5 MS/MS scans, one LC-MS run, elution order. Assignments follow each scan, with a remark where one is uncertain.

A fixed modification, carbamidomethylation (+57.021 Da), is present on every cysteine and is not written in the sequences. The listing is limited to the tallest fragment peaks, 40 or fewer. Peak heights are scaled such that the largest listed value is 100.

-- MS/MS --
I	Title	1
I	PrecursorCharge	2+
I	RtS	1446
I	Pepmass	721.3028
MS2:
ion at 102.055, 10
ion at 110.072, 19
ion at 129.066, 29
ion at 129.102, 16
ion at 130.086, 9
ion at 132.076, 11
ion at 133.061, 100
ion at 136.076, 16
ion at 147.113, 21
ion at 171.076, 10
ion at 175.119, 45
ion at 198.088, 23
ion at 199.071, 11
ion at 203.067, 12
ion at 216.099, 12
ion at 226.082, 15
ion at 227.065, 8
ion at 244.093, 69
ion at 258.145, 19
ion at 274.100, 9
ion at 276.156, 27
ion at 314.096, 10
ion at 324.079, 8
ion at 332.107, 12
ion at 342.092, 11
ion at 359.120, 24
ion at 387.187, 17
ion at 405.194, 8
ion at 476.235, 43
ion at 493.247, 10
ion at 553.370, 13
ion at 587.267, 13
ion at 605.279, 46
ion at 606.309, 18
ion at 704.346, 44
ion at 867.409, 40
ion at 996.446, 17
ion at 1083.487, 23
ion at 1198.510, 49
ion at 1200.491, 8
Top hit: N[+0.9840]QDSEYVEAEEK
Confidence: favoured, 75%
Close rivals: NQ[+0.9840]DSEYVEAEEK (outside chance, 20%)
Positional isomers that this scan does not fully resolve.
Labelled peaks (first sequence):
m/z 102.055: imm E
m/z 129.102: y1-H2O
m/z 130.086: y1-NH3
m/z 136.076: imm Y
m/z 147.113: y1
m/z 203.067: int(DS)
m/z 216.099: a2
m/z 226.082: b2-H2O
m/z 227.065: b2-NH3
m/z 244.093: b2
m/z 258.145: y2-H2O
m/z 276.156: y2
m/z 314.096: int(DSE-H2O)
m/z 332.107: int(DSE)
m/z 342.092: b3-NH3
m/z 359.120: b3
m/z 387.187: y3-H2O
m/z 405.194: y3
m/z 476.235: y4
m/z 587.267: y5-H2O
m/z 605.279: y5
m/z 704.346: y6
m/z 867.409: y7
m/z 996.446: y8
m/z 1083.487: y9
m/z 1198.510: y10

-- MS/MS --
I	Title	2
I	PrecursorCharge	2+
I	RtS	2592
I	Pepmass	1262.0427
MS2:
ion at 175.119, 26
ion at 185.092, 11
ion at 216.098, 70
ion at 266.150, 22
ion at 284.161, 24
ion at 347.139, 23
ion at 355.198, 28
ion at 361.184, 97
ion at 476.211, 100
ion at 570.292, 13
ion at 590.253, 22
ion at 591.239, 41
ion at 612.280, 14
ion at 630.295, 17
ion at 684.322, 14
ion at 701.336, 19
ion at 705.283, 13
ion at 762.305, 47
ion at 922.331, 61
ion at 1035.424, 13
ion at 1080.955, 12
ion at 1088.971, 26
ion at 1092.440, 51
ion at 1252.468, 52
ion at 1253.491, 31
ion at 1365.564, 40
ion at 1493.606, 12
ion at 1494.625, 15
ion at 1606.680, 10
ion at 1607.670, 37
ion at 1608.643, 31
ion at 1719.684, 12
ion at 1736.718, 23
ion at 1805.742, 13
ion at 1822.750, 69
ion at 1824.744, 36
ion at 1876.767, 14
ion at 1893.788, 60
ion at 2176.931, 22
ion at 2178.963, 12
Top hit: TNMPSVASQNQLCGLCGNN[+0.9840]DGER
Confidence: uncertain, 55%
Close rivals: TNMPSVASQNQLCGLCGN[+0.9840]NDGER (uncertain, 45%)
Positional isomers that this scan does not fully resolve.
Labelled peaks (first sequence):
m/z 175.119: y1
m/z 185.092: int(PS)
m/z 216.098: b2
m/z 266.150: int(PSV-H2O)
m/z 284.161: int(PSV)
m/z 347.139: b3
m/z 355.198: int(PSVA)
m/z 361.184: y3
m/z 476.211: y4
m/z 570.292: int(PSVASQ)
m/z 591.239: y5
m/z 612.280: b6-H2O
m/z 630.295: b6
m/z 701.336: b7
m/z 705.283: y6
m/z 762.305: y7
m/z 922.331: y8
m/z 1035.424: y9
m/z 1088.971: y20^2+
m/z 1092.440: y10
m/z 1252.468: y11
m/z 1365.564: y12
m/z 1493.606: y13
m/z 1607.670: y14
m/z 1805.742: y16-NH3
m/z 1822.750: y16
m/z 1876.767: y17-NH3
m/z 1893.788: y17
m/z 2176.931: y20

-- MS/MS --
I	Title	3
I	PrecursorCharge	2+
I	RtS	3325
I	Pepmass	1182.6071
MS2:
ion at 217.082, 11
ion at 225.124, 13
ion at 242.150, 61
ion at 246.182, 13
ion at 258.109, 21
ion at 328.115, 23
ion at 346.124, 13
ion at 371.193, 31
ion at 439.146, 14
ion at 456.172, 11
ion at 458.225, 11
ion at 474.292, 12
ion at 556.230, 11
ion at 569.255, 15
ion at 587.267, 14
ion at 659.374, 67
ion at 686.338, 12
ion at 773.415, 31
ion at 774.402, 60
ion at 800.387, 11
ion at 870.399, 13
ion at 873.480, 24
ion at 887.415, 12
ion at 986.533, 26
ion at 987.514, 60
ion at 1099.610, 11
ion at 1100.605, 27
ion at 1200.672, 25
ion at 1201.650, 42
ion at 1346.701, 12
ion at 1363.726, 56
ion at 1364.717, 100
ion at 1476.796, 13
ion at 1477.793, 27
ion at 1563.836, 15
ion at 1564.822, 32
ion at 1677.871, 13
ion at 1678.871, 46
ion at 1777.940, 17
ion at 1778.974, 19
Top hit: LQESEVNSIYTLNVN[+0.9840]GQEVVK
Confidence: secure, 98%
Precursor mass error: +5.9 ppm; Matched intensity: 77%; Cleavages seen: 16 of 20; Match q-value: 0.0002
Labelled peaks:
m/z 217.082: int(ES)
m/z 225.124: b2-NH3
m/z 242.150: b2
m/z 246.182: y2
m/z 258.109: int(QE)
m/z 328.115: int(ESE-H2O)
m/z 346.124: int(ESE)
m/z 371.193: b3
m/z 458.225: b4
m/z 474.292: y4
m/z 569.255: b5-H2O
m/z 587.267: b5
m/z 659.374: y6
m/z 686.338: b6
m/z 774.402: y7
m/z 800.387: b7
m/z 870.399: b8-NH3
m/z 873.480: y8
m/z 887.415: b8
m/z 987.514: y9
m/z 1100.605: y10
m/z 1201.650: y11
m/z 1346.701: y12-H2O
m/z 1364.717: y12
m/z 1477.793: y13
m/z 1564.822: y14
m/z 1678.871: y15
m/z 1777.940: y16

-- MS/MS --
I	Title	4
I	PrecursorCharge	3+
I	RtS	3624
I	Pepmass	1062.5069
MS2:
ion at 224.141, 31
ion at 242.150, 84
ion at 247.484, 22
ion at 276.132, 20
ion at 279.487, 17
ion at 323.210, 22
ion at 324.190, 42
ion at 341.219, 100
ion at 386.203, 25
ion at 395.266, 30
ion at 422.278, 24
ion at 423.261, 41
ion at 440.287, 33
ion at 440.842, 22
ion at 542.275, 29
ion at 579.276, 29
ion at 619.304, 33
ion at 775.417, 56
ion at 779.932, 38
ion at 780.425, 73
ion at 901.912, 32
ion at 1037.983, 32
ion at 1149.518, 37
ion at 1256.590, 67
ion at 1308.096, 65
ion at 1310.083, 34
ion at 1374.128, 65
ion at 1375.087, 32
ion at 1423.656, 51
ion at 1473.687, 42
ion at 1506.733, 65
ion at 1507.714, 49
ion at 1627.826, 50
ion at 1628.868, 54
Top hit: QLVVMGEMNYGENTIHIN[-17.0265]INGQQSQEQK
Confidence: outside chance, 15%
Close rivals: QLVVMGEMNYGENTIHININ[-17.0265]GQQSQEQK (outside chance, 15%); QLVVMGEMNYGENTIHININGQ[-17.0265]QSQEQK (outside chance, 5%); QLVVMGEMNYGENTIHININGQQ[-17.0265]SQEQK (outside chance, 5%)
Positional isomers that this scan does not fully resolve.
Labelled peaks (first sequence):
m/z 224.141: b2-H2O
m/z 242.150: b2
m/z 323.210: b3-H2O
m/z 324.190: b3-NH3
m/z 341.219: b3
m/z 386.203: y3-H2O
m/z 422.278: b4-H2O
m/z 423.261: b4-NH3
m/z 440.287: b4
m/z 619.304: y5
m/z 1256.590: y11
m/z 1308.096: y23^2+
m/z 1506.733: y13

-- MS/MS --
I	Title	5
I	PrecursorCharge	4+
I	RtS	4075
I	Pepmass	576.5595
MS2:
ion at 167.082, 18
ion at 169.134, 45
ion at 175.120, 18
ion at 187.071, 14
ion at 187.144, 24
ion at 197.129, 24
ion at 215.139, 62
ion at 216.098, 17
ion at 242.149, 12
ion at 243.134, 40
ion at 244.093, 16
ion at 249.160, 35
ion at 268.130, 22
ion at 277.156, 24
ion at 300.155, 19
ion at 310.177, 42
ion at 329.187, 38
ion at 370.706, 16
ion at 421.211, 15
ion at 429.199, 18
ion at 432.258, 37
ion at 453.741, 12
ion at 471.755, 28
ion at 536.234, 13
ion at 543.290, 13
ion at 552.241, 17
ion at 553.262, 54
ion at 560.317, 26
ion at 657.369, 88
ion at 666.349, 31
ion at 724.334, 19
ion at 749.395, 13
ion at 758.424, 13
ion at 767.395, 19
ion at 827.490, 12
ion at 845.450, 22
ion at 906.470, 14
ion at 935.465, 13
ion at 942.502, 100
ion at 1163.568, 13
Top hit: YLFN[+0.9840]GQLSAGLPVPSTPQGISR
Confidence: favoured, 80%
Close rivals: YLFNGQ[+0.9840]LSAGLPVPSTPQGISR (outside chance, 5%)
Positional isomers that this scan does not fully resolve.
Labelled peaks (first sequence):
m/z 169.134: int(PV-CO)
m/z 175.120: y1
m/z 197.129: int(PV)
m/z 216.098: int(SAG)
m/z 242.149: int(QL)
m/z 249.160: a2
m/z 277.156: b2
m/z 329.187: y6^2+
m/z 370.706: y7-H2O^2+
m/z 432.258: y4
m/z 471.755: y9^2+
m/z 543.290: y5-NH3
m/z 560.317: y5
m/z 657.369: y6
m/z 724.334: b6
m/z 758.424: y7
m/z 845.450: y8
m/z 942.502: y9

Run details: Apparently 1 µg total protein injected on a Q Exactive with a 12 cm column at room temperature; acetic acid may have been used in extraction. Peptides were produced with trypsin as the protease. Fragmentation technique: HCD.